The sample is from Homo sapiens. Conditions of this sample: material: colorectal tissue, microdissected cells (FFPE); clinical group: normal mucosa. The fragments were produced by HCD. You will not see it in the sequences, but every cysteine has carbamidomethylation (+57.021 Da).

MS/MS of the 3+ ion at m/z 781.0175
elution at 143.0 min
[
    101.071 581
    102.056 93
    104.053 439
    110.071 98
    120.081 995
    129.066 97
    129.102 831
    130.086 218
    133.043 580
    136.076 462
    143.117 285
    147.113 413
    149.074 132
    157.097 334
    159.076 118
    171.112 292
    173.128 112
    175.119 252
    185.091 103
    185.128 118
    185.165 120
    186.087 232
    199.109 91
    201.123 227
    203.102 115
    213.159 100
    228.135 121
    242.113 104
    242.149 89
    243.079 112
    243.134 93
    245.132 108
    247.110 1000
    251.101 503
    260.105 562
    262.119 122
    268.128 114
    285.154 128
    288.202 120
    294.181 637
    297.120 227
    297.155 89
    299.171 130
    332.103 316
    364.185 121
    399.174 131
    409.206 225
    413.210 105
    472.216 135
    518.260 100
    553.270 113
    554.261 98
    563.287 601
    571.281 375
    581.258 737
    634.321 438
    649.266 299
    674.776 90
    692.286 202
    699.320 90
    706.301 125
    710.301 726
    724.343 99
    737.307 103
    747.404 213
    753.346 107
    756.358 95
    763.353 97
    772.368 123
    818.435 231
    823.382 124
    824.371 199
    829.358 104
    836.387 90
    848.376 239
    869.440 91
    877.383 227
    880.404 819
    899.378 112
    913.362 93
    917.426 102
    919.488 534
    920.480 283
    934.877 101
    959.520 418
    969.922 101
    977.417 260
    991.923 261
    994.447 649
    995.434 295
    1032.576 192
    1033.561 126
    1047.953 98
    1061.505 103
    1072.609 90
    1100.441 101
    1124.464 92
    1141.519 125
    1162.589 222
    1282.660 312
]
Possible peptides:
1) ASQGQVQGLCGNFNGLEGDDFK | 90%
Monoisotopic mass: 2340.0441 Da | Bond coverage: 14 of 21 | Taxon: Homo sapiens | Precursor neutral mass: 2340.031 Da
Ions assigned: 101.071: Imm-Q, 102.056: Imm-E, 120.081: Imm-F, 129.102: y1-18, 130.086: y1-17, 133.043: Imm-C(cam), 147.113: y1, 159.076: b2, 285.154: internal-GQV, 294.181: y2, 299.171: internal-QGL, 332.103: internal-CGN, 409.206: y3, 472.216: b5, 553.270: b6-18, 554.261: b6-17, 571.281: b6, 581.258: y5, 692.286: y6-18, 710.301: y6, 756.358: b8, 823.382: y7, 869.440: b9, 877.383: y16-17^2+, 880.404: y8, 977.417: y9-17, 994.447: y9, 1141.519: y10